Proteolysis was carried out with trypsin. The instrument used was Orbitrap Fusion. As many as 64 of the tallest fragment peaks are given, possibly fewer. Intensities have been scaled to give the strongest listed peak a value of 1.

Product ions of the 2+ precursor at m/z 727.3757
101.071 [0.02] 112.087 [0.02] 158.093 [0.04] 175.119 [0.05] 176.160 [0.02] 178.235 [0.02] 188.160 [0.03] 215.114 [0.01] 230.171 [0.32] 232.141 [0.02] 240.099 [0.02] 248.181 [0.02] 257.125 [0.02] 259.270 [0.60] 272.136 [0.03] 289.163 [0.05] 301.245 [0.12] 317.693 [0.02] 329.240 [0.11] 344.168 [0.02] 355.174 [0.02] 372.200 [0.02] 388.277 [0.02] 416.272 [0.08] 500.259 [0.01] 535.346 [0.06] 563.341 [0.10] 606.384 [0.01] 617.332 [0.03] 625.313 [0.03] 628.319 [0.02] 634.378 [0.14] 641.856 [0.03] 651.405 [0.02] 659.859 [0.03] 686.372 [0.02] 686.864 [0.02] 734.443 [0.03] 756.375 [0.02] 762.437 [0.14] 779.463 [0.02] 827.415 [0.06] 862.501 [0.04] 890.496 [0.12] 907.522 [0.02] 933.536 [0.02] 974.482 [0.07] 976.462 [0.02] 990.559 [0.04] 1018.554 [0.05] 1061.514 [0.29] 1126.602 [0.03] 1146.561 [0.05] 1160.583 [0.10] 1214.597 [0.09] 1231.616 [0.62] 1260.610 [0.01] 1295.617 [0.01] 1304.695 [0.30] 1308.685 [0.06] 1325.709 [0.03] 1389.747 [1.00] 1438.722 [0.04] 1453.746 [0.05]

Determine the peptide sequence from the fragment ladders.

The precursor at m/z 727.3757, charge 2+, has a neutral mass of 1452.737 Da.

y series, read from the C-terminus, starting from water plus a proton (19.018):
y1 175.119: +156.101 = R
y2 232.141: +57.022 = G
y3 289.163: +57.022 = G
Remainder from the last y ion to MH+: 1164.58 = a gap that this step does not resolve

For the b series, read from the N-terminus and start from a proton (1.007):
b1 329.240: +328.233 = V with the terminal +229.16
b2 416.272: +87.032 = S
b3 563.341: +147.069 = F
b4 634.378: +71.037 = A
b5 762.437: +128.059 = Q
b6 890.496: +128.059 = Q
b7 1018.554: +128.058 = Q

Joining the ladders at b 1018.554 and y 289.163: 147.03 = M(+15.99)

Peptide matched to the spectrum: (+229.16)-VSFAQQQM(+15.99)GGR, computed mass 1452.735 Da.

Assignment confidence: near certain, 99%
Interpreted peaks: 230.17 tag ion, 1061.51 y10-64, 634.38 b4, 762.44 b5, 301.25 a1, 890.50 b6, 329.24 b1, 563.34 b3, 416.27 b2, 974.48 y9-64, 535.35 a3, 827.42 y8-64, 175.12 y1, 289.16 y3, 1018.55 b7, 1453.75 precursor, 990.56 a7, 158.09 y1-17, 862.50 a6, 734.44 a5, 272.14 y3-17, 372.20 y4-64, 756.38 y7-64, 628.32 y6-64, 101.07 immonium Q, 388.28 a2, 232.14 y2, 112.09 immonium R-17, 606.38 a4, 215.11 y2-17, 500.26 y5-64